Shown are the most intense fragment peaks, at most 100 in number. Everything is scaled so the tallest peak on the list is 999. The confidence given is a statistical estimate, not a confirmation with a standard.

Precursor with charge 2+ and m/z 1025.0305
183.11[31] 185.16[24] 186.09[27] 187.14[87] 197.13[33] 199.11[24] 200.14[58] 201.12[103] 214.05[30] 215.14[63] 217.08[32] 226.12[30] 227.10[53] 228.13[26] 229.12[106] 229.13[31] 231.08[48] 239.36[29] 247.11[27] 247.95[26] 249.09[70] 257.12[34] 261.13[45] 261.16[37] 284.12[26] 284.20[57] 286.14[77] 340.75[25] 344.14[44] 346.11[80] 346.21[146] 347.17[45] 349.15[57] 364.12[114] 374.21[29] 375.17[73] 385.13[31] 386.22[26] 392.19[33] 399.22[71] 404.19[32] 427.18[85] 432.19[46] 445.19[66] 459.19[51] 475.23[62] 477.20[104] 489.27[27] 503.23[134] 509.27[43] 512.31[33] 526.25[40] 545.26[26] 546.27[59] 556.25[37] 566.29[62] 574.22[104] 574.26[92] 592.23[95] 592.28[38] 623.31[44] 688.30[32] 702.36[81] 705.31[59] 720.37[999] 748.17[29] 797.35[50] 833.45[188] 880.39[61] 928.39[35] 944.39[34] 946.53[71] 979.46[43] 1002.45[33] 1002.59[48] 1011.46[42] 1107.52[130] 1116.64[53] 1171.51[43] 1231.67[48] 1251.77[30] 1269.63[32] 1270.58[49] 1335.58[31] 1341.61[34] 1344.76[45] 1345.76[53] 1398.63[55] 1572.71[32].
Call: DIDTM[Oxidation]ILDGLIIPGGYGAAK, probability 99%
PTMs: oxidation on M5; Formula: C91H149N21O30S; Precursor mass error: -1.7 ppm; Backbone bonds with an ion: 13 of 19
Assignments: 346.21 = y4+, 509.27 = y5+, 566.29 = y6+, 720.37 = y8+, 833.45 = y9+, 946.53 = y10+, 1116.64 = y12+, 1231.67 = y13+, 1344.76 = y14+, 229.12 = b2+, 344.14 = b3+, 445.19 = b4+, 592.23 = b5+, 705.31 = b6+, 200.14 = y2-H2O+, 427.18 = b4-H2O+, 574.22 = b5-H2O+, 201.12 = a2+, 217.08 = int(DT), 231.08 = int(TM[Oxidation]-H2O), 249.09 = int(TM[Oxidation]), 261.13 = int(M[Oxidation]I), 284.20 = int(GLI), 286.14 = int(LDG), 346.11 = int(DTM[Oxidation]-H2O), 349.15 = int(GYGA), 364.12 = int(DTM[Oxidation]), 374.21 = int(M[Oxidation]IL), 375.17 = int(PGGY), 399.22 = int(ILDG), 432.19 = int(PGGYG), 477.20 = int(IDTM[Oxidation]), 503.23 = int(PGGYGA), 1345.76 = y14+ M+1
Probable second peptide in the scan: TIDDAPEGELLAVLSSGAYGAVM[Oxidation]SSNYNGR (3+, m/z 1025.15): 215.14 = b2+, 797.35 = y7+, 928.39 = b9+, 944.39 = y8+, 1171.51 = y11+

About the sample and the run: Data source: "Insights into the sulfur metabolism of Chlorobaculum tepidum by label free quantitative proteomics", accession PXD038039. Organism: Chlorobaculum tepidum TLS. Sample conditions: material: whole cell lysate; time: 20 hours post incubation. Protease for the digest: trypsin. The method of fragmentation was HCD.